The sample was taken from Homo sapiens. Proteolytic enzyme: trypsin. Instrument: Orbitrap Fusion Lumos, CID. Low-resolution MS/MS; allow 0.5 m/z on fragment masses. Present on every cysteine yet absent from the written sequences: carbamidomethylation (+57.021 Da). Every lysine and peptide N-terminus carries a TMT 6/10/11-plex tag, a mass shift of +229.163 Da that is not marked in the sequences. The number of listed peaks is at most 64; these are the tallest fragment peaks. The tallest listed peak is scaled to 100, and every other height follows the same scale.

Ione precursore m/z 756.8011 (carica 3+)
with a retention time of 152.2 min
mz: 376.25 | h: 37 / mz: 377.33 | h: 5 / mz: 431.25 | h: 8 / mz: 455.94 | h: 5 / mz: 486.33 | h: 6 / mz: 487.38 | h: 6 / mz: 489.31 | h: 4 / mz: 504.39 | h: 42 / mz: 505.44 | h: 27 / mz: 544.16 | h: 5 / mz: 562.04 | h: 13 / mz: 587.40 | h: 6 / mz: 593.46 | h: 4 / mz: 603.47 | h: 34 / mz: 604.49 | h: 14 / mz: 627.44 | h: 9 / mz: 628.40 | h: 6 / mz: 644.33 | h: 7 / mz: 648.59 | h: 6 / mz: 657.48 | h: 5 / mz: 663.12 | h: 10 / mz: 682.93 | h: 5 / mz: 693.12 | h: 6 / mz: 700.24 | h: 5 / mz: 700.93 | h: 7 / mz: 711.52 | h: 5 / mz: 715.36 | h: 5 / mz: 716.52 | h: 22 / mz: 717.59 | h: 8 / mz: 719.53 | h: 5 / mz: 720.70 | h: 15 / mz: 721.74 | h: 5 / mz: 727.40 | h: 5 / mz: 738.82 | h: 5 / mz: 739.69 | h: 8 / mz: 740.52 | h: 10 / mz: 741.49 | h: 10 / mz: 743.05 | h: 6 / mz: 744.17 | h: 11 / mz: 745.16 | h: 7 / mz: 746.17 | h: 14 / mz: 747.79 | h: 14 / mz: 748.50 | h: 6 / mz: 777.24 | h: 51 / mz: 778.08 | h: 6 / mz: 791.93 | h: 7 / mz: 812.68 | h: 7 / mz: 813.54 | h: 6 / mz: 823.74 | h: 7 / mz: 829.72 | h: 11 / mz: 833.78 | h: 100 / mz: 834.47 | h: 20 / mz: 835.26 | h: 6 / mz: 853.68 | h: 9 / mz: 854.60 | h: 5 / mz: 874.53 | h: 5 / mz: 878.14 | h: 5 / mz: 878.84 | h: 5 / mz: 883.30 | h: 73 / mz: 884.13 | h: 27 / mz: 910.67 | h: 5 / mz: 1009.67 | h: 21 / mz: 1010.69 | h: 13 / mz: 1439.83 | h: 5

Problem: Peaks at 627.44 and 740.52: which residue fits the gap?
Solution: The observed gap, 113.08, agrees with the residue mass of leucine or isoleucine (L/I), 113.08.

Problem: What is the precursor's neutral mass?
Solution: That works out to 2267.381 Da: (m/z − 1.00728) × 3.

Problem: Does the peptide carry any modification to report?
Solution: No, there is none to report.

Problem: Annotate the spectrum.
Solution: 376.25 y1 | 504.39 y2 | 603.47 y3 | 716.52 y4 | 829.72 y5 | 627.44 b4 | 740.52 b5 | 853.68 b6 | 910.67 b7 | 1009.67 b8 | 562.04 b9++ | 663.12 b11++ | 1439.83 b12 | 720.70 b12++ | 777.24 b13++ | 833.78 b14++ | 883.30 b15++ | 486.33 y2-H2O | 711.52 b12-H2O++ | 377.33 y1 M+1 | 604.49 y3 M+1 | 717.59 y4 M+1 | 854.60 b6 M+1 | 1010.69 b8 M+1

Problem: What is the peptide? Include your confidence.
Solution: QIGVLLGVLDSDIIVQK
Probability: 0.99

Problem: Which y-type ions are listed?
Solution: y1, y2, y3, y4 and y5.

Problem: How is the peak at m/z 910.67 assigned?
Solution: It is b7 at m/z 910.67: the first 7 residues (QIGVLLG), charge 1+.

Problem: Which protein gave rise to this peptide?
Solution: Dyslexia-associated protein KIAA0319-like protein (KIAA0319L, Q8IZA0), residues 814 to 830.